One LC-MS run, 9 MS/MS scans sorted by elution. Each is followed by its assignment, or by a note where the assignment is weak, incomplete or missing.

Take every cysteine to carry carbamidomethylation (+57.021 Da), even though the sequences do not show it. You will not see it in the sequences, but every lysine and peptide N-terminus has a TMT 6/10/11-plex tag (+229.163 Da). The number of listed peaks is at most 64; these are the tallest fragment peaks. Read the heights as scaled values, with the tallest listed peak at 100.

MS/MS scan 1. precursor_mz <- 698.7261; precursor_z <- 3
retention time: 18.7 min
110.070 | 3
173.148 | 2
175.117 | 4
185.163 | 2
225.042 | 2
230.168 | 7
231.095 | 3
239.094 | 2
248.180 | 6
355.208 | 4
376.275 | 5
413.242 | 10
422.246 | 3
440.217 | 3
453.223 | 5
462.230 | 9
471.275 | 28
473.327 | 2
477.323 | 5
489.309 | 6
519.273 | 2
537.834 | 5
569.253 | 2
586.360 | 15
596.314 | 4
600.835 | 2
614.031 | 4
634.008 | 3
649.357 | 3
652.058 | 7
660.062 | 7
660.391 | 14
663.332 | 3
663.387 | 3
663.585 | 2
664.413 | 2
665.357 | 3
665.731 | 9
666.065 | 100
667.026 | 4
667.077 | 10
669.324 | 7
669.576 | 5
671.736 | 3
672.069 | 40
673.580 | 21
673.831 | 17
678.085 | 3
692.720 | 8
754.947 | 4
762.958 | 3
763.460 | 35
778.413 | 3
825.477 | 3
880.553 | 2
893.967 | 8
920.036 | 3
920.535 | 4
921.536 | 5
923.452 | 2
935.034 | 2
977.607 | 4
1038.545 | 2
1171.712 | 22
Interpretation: TGT[+79.9663]PTRPPPPPPGKR
Probability: 0.75
Runners-up: T[+79.9663]GTPTRPPPPPPGKR 0.20
Assignments under the best match:
| m/z | ion |
|---|---|
| 175.117 | y1 +R |
| 880.553 | y6 |
| 977.607 | y7 +P |
| 489.309 | y7++ |
| 537.834 | y8++ +P |
| 1171.712 | y9 +P |
| 586.360 | y9++ |
| 664.413 | y10++ +R |
| 763.460 | y12++ +PT |
| 569.253 | b3 +TGT[+79.9663] |
| 923.452 | b6 +PTR |
| 462.230 | b6++ |
| 754.947 | y12-NH3++ |
| 471.275 | b3-H3PO4 |
| 825.477 | b6-H3PO4 |
| 413.242 | b6-H3PO4++ |
| 453.223 | b6-H2O++ |
| 666.065 | p-H3PO4+++ |
| 692.720 | p-H2O+++ |
| 355.208 | int PTR |
| 230.168 | cleaved tag |

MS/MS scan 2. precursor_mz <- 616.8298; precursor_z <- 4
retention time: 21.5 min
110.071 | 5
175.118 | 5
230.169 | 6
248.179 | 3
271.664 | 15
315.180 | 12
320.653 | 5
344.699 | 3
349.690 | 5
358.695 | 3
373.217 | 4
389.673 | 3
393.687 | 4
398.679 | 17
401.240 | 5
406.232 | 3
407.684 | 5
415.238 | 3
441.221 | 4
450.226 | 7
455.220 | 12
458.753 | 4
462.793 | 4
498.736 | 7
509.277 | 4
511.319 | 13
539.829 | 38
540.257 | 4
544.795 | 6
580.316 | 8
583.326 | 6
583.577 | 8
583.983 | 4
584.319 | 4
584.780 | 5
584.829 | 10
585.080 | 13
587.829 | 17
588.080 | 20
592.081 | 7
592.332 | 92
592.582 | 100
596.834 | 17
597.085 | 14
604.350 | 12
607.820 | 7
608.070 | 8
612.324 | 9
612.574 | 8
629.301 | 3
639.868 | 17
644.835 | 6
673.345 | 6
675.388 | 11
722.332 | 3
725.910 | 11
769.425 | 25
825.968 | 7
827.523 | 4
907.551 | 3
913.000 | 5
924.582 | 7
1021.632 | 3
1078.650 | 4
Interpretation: RSS[+79.9663]SSISTAAEGPPPKPTR
Probability: 0.70
Runners-up: RS[+79.9663]SSSISTAAEGPPPKPTR 0.30
Assignments under the best match:
| m/z | ion |
|---|---|
| 175.118 | y1 +R |
| 373.217 | y3 +PT |
| 827.523 | y5 +PK |
| 924.582 | y6 +P |
| 462.793 | y6++ |
| 1021.632 | y7 +P |
| 511.319 | y7++ |
| 1078.650 | y8 +G |
| 539.829 | y8++ |
| 604.350 | y9++ +E |
| 639.868 | y10++ +A |
| 675.388 | y11++ +A |
| 725.910 | y12++ +T |
| 769.425 | y13++ +S |
| 825.968 | y14++ +I |
| 913.000 | y16++ +SS |
| 320.653 | b3++ +RSS[+79.9663] |
| 407.684 | b5++ +SS |
| 629.301 | b10++ |
| 722.332 | b12++ +EG |
| 907.551 | y6-NH3 |
| 271.664 | b3-H3PO4++ |
| 315.180 | b4-H3PO4++ |
| 358.695 | b5-H3PO4++ |
| 398.679 | b5-H2O++ |
| 415.238 | b6-H3PO4++ |
| 455.220 | b6-H2O++ |
| 458.753 | b7-H3PO4++ |
| 498.736 | b7-H2O++ |
| 509.277 | b8-H3PO4++ |
| 544.795 | b9-H3PO4++ |
| 584.780 | b9-H2O++ |
| 580.316 | b10-H3PO4++ |
| 644.835 | b11-H3PO4++ |
| 673.345 | b12-H3PO4++ |
| 592.332 | p-H3PO4++++ |
| 612.324 | p-H2O++++ |
| 612.574 | p-NH3++++ |
| 230.169 | cleaved tag |
| 592.582 | p-H3PO4++++ M+1 |

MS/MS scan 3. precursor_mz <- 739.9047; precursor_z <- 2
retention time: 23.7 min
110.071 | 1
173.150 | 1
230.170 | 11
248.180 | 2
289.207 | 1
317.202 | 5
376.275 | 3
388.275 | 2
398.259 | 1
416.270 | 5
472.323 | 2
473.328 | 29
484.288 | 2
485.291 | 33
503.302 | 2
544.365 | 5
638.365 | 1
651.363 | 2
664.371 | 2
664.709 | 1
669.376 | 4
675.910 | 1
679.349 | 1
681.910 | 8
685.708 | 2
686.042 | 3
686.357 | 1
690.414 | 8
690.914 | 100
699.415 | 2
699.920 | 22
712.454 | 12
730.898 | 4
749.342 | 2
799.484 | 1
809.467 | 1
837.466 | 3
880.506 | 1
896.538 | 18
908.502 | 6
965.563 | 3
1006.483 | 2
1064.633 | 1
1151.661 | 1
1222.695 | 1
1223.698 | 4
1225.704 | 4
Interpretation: SVS[+79.9663]PSPAAPK
Probability: 0.99
Runners-up: none in contention
Assignments:
| m/z | ion |
|---|---|
| 376.275 | y1 +K |
| 473.328 | y2 +P |
| 544.365 | y3 +A |
| 712.454 | y5 +PA |
| 799.484 | y6 +S |
| 896.538 | y7 +P |
| 317.202 | b1 +S |
| 416.270 | b2 +V |
| 1006.483 | b8 |
| 965.563 | y8-H3PO4 |
| 1064.633 | y9-H3PO4 |
| 398.259 | b2-H2O |
| 485.291 | b3-H3PO4 |
| 669.376 | b5-H3PO4 |
| 749.342 | b5-H2O |
| 837.466 | b7-H3PO4 |
| 908.502 | b8-H3PO4 |
| 289.207 | a1 |
| 388.275 | a2 |
| 690.914 | p-H3PO4++ |
| 730.898 | p-H2O++ |
| 230.170 | cleaved tag |

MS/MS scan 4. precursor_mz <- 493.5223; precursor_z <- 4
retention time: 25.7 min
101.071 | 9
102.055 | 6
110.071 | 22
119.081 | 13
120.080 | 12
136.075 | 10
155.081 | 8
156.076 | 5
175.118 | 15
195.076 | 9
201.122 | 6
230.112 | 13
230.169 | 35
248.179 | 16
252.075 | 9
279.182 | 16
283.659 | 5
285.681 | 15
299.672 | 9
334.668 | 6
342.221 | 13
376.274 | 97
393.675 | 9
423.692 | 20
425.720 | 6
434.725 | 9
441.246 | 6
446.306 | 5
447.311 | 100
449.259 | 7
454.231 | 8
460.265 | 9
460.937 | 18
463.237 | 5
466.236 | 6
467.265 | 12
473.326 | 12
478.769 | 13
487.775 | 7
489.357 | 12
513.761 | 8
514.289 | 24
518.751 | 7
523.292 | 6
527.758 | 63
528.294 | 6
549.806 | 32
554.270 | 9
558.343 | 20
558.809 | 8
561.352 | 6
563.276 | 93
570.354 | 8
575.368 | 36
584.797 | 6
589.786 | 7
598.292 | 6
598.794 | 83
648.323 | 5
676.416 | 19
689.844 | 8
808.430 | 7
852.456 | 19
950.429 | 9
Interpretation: RTT[+79.9663]ISGEAAVTQAK
Probability: 0.65
Runners-up: RT[+79.9663]TISGEAAVTQAK 0.35
Assignments under the best match:
| m/z | ion |
|---|---|
| 376.274 | y1 +K |
| 447.311 | y2 +A |
| 575.368 | y3 +Q |
| 676.416 | y4 +T |
| 334.668 | b3++ +RTT[+79.9663] |
| 434.725 | b5++ +IS |
| 463.237 | b6++ +G |
| 527.758 | b7++ +E |
| 563.276 | b8++ +A |
| 598.794 | b9++ +A |
| 648.323 | b10++ +V |
| 558.343 | y3-NH3 |
| 570.354 | b3-H3PO4 |
| 285.681 | b3-H3PO4++ |
| 342.221 | b4-H3PO4++ |
| 425.720 | b5-H2O++ |
| 454.231 | b6-H2O++ |
| 478.769 | b7-H3PO4++ |
| 518.751 | b7-H2O++ |
| 514.289 | b8-H3PO4++ |
| 554.270 | b8-H2O++ |
| 549.806 | b9-H3PO4++ |
| 589.786 | b9-H2O++ |
| 689.844 | b11-H2O++ |
| 201.122 | int IS |
| 230.112 | int TQ |
| 101.071 | Q immonium |
| 102.055 | E immonium |
| 230.169 | cleaved tag |

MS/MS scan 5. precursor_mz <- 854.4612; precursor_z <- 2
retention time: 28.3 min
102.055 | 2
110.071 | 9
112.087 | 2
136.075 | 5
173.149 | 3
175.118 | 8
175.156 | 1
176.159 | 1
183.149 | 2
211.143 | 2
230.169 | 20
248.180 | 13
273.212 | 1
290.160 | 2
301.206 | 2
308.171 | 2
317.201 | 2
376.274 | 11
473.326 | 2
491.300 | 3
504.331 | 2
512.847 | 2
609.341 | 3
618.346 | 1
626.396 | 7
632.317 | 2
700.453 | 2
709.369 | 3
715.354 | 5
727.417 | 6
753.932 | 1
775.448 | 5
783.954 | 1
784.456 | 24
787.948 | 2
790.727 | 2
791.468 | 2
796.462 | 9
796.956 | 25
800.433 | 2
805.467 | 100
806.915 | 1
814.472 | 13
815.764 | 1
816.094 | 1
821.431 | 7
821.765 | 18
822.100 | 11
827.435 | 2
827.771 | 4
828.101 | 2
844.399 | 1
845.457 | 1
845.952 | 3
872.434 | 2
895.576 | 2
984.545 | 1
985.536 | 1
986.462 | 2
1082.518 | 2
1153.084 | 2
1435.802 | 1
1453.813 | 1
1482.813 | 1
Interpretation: SSNNT[+79.9663]LRPLLQR
Probability: 0.85
Runners-up: none in contention
Assignments:
| m/z | ion |
|---|---|
| 175.118 | y1 +R |
| 626.396 | y5 |
| 895.576 | y7 +LR |
| 317.201 | b1 +S |
| 632.317 | b4 +SNN |
| 1082.518 | b7 +T[+79.9663]LR |
| 715.354 | b5-H3PO4 |
| 984.545 | b7-H3PO4 |
| 805.467 | p-H3PO4++ |
| 845.457 | p-H2O++ |
| 112.087 | R-NH3 immonium |
| 230.169 | cleaved tag |

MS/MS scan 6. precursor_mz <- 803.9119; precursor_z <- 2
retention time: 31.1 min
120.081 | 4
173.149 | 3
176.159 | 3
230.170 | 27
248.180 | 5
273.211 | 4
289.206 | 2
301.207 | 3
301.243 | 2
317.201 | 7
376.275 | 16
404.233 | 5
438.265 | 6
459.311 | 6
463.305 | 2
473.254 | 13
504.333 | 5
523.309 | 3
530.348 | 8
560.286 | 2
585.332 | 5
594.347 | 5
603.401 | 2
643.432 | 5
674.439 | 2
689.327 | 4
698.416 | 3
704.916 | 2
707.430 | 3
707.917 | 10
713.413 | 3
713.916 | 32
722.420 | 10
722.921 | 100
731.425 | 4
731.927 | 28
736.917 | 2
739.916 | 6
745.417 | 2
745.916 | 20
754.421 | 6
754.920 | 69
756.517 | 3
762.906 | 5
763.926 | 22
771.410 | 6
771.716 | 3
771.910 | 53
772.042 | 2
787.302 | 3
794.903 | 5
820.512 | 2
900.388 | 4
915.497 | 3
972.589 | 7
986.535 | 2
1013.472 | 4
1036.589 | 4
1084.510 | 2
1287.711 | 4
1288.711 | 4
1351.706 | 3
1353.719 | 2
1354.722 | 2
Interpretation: SSS[+79.9663]SELLAM[+15.9949]K
Probability: 0.95
Runners-up: none in contention
Assignments:
| m/z | ion |
|---|---|
| 376.275 | y1 +K |
| 523.309 | y2 +M[+15.9949] |
| 594.347 | y3 +A |
| 707.430 | y4 +L |
| 820.512 | y5 +L |
| 1036.589 | y7 +SE |
| 317.201 | b1 +S |
| 404.233 | b2 +S |
| 787.302 | b5 +S[+79.9663]SE |
| 900.388 | b6 +L |
| 1013.472 | b7 +L |
| 1084.510 | b8 +A |
| 459.311 | y2-CH4SO |
| 530.348 | y3-CH4SO |
| 643.432 | y4-CH4SO |
| 756.517 | y5-CH4SO |
| 972.589 | y7-CH4SO |
| 473.254 | b3-H3PO4 |
| 560.286 | b4-H3PO4 |
| 689.327 | b5-H3PO4 |
| 915.497 | b7-H3PO4 |
| 986.535 | b8-H3PO4 |
| 289.206 | a1 |
| 754.920 | p-H3PO4++ |
| 771.910 | p-CH4SO++ |
| 794.903 | p-H2O++ |
| 230.170 | cleaved tag |

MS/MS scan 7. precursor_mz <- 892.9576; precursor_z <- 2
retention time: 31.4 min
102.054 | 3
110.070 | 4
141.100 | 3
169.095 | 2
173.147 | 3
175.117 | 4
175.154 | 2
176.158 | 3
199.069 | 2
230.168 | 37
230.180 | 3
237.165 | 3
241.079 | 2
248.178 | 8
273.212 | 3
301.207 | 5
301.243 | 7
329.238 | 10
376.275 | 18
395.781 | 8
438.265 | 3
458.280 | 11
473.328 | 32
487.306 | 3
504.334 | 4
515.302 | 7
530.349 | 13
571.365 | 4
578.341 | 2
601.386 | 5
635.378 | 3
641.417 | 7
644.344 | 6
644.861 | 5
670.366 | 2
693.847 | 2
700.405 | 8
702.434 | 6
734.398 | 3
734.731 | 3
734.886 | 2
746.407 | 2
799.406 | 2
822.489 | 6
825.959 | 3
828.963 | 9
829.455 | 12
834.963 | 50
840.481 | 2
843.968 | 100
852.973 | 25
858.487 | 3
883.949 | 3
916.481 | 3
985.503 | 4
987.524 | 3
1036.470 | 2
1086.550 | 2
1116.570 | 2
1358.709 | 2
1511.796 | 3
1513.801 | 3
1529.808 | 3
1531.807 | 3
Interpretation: VELEESS[+79.9663]TAGPK
Probability: 0.95
Runners-up: none in contention
Assignments:
| m/z | ion |
|---|---|
| 376.275 | y1 +K |
| 473.328 | y2 +P |
| 530.349 | y3 +G |
| 601.386 | y4 +A |
| 702.434 | y5 +T |
| 329.238 | b1 +V |
| 458.280 | b2 +E |
| 571.365 | b3 +L |
| 700.405 | b4 +E |
| 829.455 | b5 +E |
| 916.481 | b6 +S |
| 858.487 | y7-H3PO4 |
| 987.524 | y8-H3PO4 |
| 1116.570 | y9-H3PO4 |
| 1358.709 | y11-H3PO4 |
| 985.503 | b7-H3PO4 |
| 1086.550 | b8-H3PO4 |
| 301.243 | a1 |
| 843.968 | p-H3PO4++ |
| 883.949 | p-H2O++ |
| 102.054 | E immonium |
| 230.168 | cleaved tag |

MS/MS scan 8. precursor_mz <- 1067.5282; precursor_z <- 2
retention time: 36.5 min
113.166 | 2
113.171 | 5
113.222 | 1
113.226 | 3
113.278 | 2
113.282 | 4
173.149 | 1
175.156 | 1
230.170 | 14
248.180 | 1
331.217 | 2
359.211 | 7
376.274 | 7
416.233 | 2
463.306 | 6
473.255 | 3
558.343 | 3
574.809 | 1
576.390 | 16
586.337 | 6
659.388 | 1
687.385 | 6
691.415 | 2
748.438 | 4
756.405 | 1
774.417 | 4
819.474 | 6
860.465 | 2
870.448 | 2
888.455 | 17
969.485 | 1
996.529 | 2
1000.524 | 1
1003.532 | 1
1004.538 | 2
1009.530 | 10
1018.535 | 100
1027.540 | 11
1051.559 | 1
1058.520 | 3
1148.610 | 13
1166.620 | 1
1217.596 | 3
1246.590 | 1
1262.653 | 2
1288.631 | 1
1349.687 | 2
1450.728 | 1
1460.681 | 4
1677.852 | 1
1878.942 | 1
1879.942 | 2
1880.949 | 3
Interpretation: EGGLTSNPYS[+79.9663]AGDLSK
Probability: 0.99
Runners-up: none in contention
Assignments:
| m/z | ion |
|---|---|
| 376.274 | y1 +K |
| 463.306 | y2 +S |
| 576.390 | y3 +L |
| 691.415 | y4 +D |
| 748.438 | y5 +G |
| 819.474 | y6 +A |
| 1246.590 | y9 +PYS[+79.9663] |
| 359.211 | b1 +E |
| 416.233 | b2 +G |
| 473.255 | b3 +G |
| 586.337 | b4 +L |
| 687.385 | b5 +T |
| 774.417 | b6 +S |
| 888.455 | b7 +N |
| 1051.559 | y8-H3PO4 |
| 1148.610 | y9-H3PO4 |
| 574.809 | y9-H3PO4++ |
| 1262.653 | y10-H3PO4 |
| 1349.687 | y11-H3PO4 |
| 1450.728 | y12-H3PO4 |
| 1677.852 | y15-H3PO4 |
| 756.405 | b6-H2O |
| 870.448 | b7-H2O |
| 1217.596 | b10-H3PO4 |
| 1288.631 | b11-H3PO4 |
| 1460.681 | b13-H3PO4 |
| 331.217 | a1 |
| 558.343 | a4 |
| 659.388 | a5 |
| 860.465 | a7 |
| 1018.535 | p-H3PO4++ |
| 1058.520 | p-H2O++ |
| 230.170 | cleaved tag |

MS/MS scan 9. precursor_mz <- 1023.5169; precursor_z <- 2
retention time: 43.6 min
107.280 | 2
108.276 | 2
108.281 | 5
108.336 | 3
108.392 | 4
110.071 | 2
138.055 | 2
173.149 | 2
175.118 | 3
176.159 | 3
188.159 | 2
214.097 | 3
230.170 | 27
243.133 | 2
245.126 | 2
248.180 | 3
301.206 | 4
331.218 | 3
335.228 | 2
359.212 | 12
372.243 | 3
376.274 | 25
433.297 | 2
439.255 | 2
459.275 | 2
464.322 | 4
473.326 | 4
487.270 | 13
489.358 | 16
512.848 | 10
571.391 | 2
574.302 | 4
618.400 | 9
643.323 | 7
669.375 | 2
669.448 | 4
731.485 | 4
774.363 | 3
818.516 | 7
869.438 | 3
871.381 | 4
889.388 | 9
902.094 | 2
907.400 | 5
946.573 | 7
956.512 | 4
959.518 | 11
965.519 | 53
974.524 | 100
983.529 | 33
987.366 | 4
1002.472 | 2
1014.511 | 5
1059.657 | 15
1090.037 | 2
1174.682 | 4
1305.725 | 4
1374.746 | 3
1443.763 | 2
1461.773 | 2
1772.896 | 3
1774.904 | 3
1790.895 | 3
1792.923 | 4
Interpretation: EQSS[+79.9663]MDIQSLELK
Probability: 0.99
Runners-up: none in contention
Assignments:
| m/z | ion |
|---|---|
| 376.274 | y1 +K |
| 489.358 | y2 +L |
| 618.400 | y3 +E |
| 731.485 | y4 +L |
| 818.516 | y5 +S |
| 946.573 | y6 +Q |
| 1059.657 | y7 +I |
| 1174.682 | y8 +D |
| 1305.725 | y9 +M |
| 359.212 | b1 +E |
| 487.270 | b2 +Q |
| 574.302 | b3 +S |
| 987.366 | b6 +S[+79.9663]MD |
| 1374.746 | y10-H3PO4 |
| 1461.773 | y11-H3PO4 |
| 643.323 | b4-H3PO4 |
| 774.363 | b5-H3PO4 |
| 889.388 | b6-H3PO4 |
| 1002.472 | b7-H3PO4 |
| 331.218 | a1 |
| 459.275 | a2 |
| 974.524 | p-H3PO4++ |
| 1014.511 | p-H2O++ |
| 243.133 | int LE |
| 230.170 | cleaved tag |

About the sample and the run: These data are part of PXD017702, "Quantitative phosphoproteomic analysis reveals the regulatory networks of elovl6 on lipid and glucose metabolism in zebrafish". Sample origin: Danio rerio. Liver lysis in 8 M urea, trypsin digestion, TMT labelling and pooling, high-pH reverse-phase fractionation into 6 fractions, IMAC phosphopeptide enrichment; nanoLC (EASY-nLC 1000) Q Exactive Plus DDA, HCD. The sample: material: liver; extract: IMAC phosphopeptide enrichment; tmt mix: wild type and elovl6 knockout livers. The sample was digested using trypsin. Instrument = Q Exactive Plus; fragmentation = HCD.